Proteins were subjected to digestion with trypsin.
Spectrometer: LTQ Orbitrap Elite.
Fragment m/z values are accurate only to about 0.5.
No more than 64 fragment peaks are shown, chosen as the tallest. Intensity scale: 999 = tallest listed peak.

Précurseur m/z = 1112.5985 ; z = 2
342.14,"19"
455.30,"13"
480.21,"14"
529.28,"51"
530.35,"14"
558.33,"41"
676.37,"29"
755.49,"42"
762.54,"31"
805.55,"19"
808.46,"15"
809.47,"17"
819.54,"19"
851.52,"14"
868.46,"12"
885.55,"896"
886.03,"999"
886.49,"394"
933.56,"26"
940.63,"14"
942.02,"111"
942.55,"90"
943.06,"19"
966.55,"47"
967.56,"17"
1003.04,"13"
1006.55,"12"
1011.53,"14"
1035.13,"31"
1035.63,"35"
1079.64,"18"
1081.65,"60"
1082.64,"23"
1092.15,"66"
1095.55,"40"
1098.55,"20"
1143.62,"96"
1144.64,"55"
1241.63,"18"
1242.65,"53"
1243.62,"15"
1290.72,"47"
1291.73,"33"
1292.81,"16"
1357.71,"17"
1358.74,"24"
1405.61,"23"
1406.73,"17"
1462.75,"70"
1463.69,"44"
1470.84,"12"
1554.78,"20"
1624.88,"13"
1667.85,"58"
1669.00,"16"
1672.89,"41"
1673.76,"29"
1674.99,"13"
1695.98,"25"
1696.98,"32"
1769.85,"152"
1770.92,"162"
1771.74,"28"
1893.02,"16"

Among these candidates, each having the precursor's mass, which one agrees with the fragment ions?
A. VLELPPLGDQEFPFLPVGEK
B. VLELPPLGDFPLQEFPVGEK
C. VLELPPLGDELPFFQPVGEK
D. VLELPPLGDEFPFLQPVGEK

B = VLELPPLGDFPLQEFPVGEK.

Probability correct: 0.99
Identified fragments: 455.30 (b4); 529.28 (y5); 530.35 (y5 iso1); 676.37 (y6); 762.54 (b7); 819.54 (b8); 885.55 (y16^2+); 933.56 (y8); 942.02 (y17^2+); 1081.65 (b10); 1082.64 (b10 iso1); 1143.62 (y10); 1144.64 (y10 iso1); 1290.72 (y11); 1291.73 (b12); 1292.81 (b12 iso1); 1405.61 (y12); 1406.73 (y12 iso1); 1462.75 (y13); 1463.69 (y13 iso1); 1667.85 (a15); 1672.89 (y15); 1673.76 (y15 iso1); 1695.98 (b15); 1696.98 (b15 iso1); 1769.85 (y16); 1770.92 (y16 iso1)